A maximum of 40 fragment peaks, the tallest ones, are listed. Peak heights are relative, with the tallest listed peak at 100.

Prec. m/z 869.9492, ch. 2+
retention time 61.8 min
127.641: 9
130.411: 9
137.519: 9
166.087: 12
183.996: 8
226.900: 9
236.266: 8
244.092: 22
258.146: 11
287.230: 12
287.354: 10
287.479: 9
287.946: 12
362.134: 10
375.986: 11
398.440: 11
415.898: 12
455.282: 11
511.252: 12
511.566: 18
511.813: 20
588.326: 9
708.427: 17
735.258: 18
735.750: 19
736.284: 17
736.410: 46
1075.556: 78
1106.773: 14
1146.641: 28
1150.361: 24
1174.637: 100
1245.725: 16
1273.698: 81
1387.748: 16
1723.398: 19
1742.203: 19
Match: VVARYFPAGNVVNEGF
Match probability: 90%
Other candidates: nothing close
Mods: none | Molecular formula: C81H119N21O22 | Precursor mass error: -0.0 ppm | Intensity explained: 50% | Backbone bonds with an ion: 6 of 15 | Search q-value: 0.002 | From protein: Golgi-associated plant pathogenesis-related protein 1 (GLIPR2, Q9H4G4) | Protein positions: 129-144 | Taxon: Homo sapiens | Neutral mass: 1737.884 Da
Marked peaks: y1 at 166.087, b6 at 736.410, b10 at 1075.556, b11 at 1174.637, b12 at 1273.698, b13 at 1387.748, a11 at 1146.641, internal NE at 244.092

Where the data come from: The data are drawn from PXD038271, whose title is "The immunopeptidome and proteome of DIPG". The sample under study is from Homo sapiens. Immunopeptidomics of patient-derived diffuse intrinsic pontine glioma (DIPG) cell lines to find HLA class I-presented peptide targets for immunotherapy. Four HLA-A*02:01-positive cell lines were lysed and HLA complexes captured sequentially, first with the anti-HLA-A2 antibody BB7.2, then with the pan class I antibody W6/32, giving one run per antibody per line. Protease treatment was omitted before the peptides were measured.